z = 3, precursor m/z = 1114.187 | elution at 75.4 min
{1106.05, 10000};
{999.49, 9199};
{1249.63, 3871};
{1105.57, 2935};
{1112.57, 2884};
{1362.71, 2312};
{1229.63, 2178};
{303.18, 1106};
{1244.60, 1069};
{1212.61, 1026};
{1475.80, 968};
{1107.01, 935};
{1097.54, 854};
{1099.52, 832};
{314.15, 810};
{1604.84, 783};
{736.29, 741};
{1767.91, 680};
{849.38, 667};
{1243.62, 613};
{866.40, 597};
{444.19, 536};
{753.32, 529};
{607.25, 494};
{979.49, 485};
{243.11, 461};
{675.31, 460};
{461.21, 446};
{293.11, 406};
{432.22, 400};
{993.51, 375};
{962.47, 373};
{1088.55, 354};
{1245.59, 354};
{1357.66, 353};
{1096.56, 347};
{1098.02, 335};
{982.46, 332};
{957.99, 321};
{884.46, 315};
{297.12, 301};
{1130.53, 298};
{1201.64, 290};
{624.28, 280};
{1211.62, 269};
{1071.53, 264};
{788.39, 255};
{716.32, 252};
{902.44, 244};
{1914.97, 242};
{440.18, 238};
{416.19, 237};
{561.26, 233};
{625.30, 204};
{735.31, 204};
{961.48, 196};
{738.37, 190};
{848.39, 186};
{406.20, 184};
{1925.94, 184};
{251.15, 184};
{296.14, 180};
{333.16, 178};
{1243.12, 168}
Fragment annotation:
ion	m/z
y2	303.18
y3	432.22
y4	561.26
y5	675.31
y6	788.39
y7	902.44
y8	999.49
y9	1130.53
y11	1357.66
b12++	716.32
y8-NH3	982.46
int QNA	314.15
int NAF	333.16
int YEI	406.20
int FYE	440.18
int QNAF	461.21
Putative IDs:
- [+57.0215]-ADNNFNKEQQNAFYEILNMPNLNEEQR (very low)
- ADNNFNK[+57.0215]EQQNAFYEILNMPNLNEEQR (very low)
The fragments leave the site open.
Neutral mass: 3339.539 Da

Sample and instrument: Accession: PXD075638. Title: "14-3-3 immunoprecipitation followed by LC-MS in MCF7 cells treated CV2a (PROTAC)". organism=Homo sapiens. The study tests whether a molecular glue-based PROTAC (CV2a), linking a 14-3-3/ERα stabilizer to a VHL ligand, stabilizes the 14-3-3/ERα complex in cells. MCF7 cells were treated with vehicle (DMSO) or 10 µM CV2a for 6 or 24 h, and endogenous 14-3-3 was immunoprecipitated and its interactors were profiled by label-free LC-MS/MS. Sample conditions: strain: MCF7; material: cells; extract: pan-14-3-3 immunoprecipitation. enzyme=trypsin. Acquisition details: instrument Orbitrap Exploris 480, fragmentation HCD.